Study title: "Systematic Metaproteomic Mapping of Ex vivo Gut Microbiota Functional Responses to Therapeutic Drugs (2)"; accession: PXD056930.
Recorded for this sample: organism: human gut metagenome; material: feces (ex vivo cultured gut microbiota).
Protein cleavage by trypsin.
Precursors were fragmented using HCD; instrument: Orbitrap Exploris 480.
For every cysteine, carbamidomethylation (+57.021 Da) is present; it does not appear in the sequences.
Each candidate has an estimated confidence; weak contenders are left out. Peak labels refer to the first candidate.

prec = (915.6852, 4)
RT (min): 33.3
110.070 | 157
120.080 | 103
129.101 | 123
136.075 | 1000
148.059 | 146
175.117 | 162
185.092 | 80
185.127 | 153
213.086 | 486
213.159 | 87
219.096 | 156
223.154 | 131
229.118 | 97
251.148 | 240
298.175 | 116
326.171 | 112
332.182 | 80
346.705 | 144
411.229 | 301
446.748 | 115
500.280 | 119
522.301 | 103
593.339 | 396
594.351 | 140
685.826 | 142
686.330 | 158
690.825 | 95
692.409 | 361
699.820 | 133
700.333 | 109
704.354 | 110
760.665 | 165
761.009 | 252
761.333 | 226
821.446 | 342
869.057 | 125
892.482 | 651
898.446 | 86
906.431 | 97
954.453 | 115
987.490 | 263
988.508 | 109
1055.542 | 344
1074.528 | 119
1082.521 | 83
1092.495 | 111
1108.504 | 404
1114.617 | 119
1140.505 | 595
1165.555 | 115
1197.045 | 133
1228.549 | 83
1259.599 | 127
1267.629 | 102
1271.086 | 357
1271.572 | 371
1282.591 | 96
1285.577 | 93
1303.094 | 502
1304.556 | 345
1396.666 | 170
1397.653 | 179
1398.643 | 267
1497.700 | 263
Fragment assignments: 110.07 = immonium H | 136.08 = immonium Y | 175.12 = y1 | 185.09 = int SP | 185.13 = int AI | 213.09 = int PD | 223.15 = a2 | 229.12 = int VE | 251.15 = b2 | 326.17 = int PDI | 346.71 = b7²⁺ | 411.23 = b8²⁺ | 446.75 = b9²⁺ | 522.30 = b5 | 593.34 = b6 | 692.41 = b7 | 704.35 = y6 | 760.67 = y20³⁺ | 821.45 = b8 | 869.06 = y23³⁺ | 892.48 = b9 | 987.49 = y9 | 1055.54 = b10 | 1074.53 = y10 | 1108.50 = y20-CH4SO²⁺ | 1140.51 = y20²⁺ | 1197.05 = y21²⁺ | 1259.60 = y12 | 1267.63 = b12 | 1271.09 = y23-CH4SO²⁺ | 1303.09 = y23²⁺ | 1396.67 = y13
Best hit: HLISAAVEAYPDIPVCM[Oxidation]HQDHGQSPSVCQGAIR, 90%
Molecular formula: C155H243N47O50S3
Theoretical neutral mass: 3658.7079 Da
Precursor error: +1.0 ppm
Intensity explained: 64%
Bond coverage: 15 of 32
Neutral mass: 3658.712 Da